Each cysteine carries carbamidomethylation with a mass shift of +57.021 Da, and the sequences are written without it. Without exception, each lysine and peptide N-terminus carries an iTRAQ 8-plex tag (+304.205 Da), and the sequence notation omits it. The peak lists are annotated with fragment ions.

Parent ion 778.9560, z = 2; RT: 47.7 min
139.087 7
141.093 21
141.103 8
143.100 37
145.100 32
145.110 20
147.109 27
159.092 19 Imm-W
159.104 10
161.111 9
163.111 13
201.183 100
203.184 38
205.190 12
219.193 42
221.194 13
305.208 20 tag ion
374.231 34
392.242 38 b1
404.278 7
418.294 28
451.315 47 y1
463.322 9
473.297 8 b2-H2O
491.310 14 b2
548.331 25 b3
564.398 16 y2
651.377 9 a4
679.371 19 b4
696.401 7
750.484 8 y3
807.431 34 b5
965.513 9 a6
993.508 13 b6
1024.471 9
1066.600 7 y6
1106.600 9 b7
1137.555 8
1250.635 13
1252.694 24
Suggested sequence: SVGMQWLK, probability 0.99
Calculated mass: 1555.9006 Da
Precursor error: -2.0 ppm
Bond coverage: 7 of 7
Protein's organism: Homo sapiens
Cleavage: one end was not made by the enzyme
Order not shown by the fragments: none

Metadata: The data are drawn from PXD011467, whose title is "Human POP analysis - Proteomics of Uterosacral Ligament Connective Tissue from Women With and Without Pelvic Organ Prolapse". The origin of the sample is Homo sapiens. The digest was prepared with trypsin. The mass spectrometer used for acquisition was Q Exactive.